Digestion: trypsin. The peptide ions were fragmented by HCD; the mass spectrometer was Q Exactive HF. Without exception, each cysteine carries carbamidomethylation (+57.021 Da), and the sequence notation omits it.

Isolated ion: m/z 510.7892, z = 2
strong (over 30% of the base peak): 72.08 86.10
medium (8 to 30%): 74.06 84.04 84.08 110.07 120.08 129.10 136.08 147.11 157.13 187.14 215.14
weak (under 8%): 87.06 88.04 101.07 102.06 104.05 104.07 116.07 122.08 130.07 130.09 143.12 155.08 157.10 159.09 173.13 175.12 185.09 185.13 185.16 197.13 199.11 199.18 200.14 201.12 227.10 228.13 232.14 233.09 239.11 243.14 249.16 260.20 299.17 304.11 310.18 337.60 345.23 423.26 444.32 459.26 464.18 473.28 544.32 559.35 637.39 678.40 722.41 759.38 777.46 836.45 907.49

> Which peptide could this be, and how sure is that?
LANYDALLK
Match confidence: 0.99

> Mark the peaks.
imm. K-NH3 at 84.08, imm. L/I at 86.10, imm. N at 87.06, imm. D at 88.04, y1-H2O at 129.10, y1-NH3 at 130.09, imm. Y at 136.08, y1 at 147.11, a2 at 157.13, b2 at 185.13, y2 at 260.20, b3 at 299.17, y4 at 444.32, internal ANYD at 464.18, y5 at 559.35, y6 at 722.41, y7 at 836.45, y8 at 907.49

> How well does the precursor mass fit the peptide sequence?
Theory gives m/z 510.7898; the error is then -1.3 ppm.

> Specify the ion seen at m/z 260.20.
m/z 260.20 is labelled y2, which refers to the last 2 residues (LK), charge 1+.